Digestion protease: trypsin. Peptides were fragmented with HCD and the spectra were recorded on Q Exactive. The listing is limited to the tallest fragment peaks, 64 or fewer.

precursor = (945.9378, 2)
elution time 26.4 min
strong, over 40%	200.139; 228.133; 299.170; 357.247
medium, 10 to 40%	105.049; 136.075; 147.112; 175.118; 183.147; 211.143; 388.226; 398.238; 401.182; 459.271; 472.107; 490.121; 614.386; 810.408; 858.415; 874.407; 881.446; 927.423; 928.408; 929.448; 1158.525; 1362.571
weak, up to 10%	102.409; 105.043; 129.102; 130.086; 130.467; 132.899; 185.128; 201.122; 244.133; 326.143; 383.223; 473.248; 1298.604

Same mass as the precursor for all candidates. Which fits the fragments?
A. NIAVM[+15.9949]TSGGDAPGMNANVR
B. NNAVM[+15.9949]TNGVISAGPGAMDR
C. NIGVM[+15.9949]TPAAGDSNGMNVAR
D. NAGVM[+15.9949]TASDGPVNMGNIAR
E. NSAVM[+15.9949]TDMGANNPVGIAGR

NIAVM[+15.9949]TSGGDAPGMNANVR, labeled A. Matched b and y ions per candidate: 9 for A, 1 for B, 3 for C, 1 for D and 1 for E.

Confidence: near certain
Fragment matches:
- b3+, 299.17
- b2+, 228.13
- a2+, 200.14
- y8+, 858.42
- b4+, 398.24
- y1+, 175.12
- y12+, 1158.53
- y9+, 929.45
- y4+, 459.27
- y3+, 388.23
- internal IA, 185.13